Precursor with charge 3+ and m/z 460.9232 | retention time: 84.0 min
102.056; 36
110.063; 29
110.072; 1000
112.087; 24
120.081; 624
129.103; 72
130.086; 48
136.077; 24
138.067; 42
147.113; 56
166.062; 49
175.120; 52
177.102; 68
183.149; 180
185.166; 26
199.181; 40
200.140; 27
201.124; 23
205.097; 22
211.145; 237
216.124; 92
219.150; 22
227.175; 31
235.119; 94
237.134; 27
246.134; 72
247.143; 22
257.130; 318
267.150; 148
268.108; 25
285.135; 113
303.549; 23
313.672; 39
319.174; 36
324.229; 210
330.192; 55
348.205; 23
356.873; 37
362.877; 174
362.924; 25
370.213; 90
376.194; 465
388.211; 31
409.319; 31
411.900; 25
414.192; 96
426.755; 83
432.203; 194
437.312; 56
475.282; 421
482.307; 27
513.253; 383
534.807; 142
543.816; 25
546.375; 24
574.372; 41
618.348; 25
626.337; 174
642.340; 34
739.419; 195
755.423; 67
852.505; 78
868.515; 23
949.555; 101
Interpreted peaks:
ion	m/z
y1+	175.12
y3+	319.17
y4+	376.19
y5+	513.25
y5++	257.13
y6+	626.34
y6++	313.67
y7+	739.42
y7++	370.21
y8+	852.51
y8++	426.76
y9+	949.56
y9++	475.28
y10++	543.82
y10+++	362.88
y11+++	411.90
b3+	432.20
b5+	642.34
b6+	755.42
b7+	868.52
y10-H2O++	534.81
b3-H2O+	414.19
a2+	267.15
int. PL-CO	183.15
int. LL-CO	199.18
int. PL	211.15
int. LL	227.18
int. HP	235.12
int. FH	285.14
int. PLL	324.23
int. HPL	348.21
int. PLLI	437.31
int. PLLIH	574.37
imm. H	110.07
imm. R-NH3	112.09
imm. F	120.08
Sequence: FFHPLLIHGSGR, probability 99%
Chemical formula: C66H97N19O14
Theoretical neutral mass: 1379.7462 Da
Precursor error: +1.1 ppm
Share of listed intensity explained: 85%
Bonds covered: 10 of 11
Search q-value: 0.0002
Specificity: one end was not made by the enzyme
Order not fixed by the main ion series: S10-G11

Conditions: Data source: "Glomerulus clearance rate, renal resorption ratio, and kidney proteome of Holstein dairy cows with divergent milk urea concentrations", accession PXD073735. The sample originates from Bos taurus. Proteins were digested with trypsin. Source instrument: Q Exactive HF.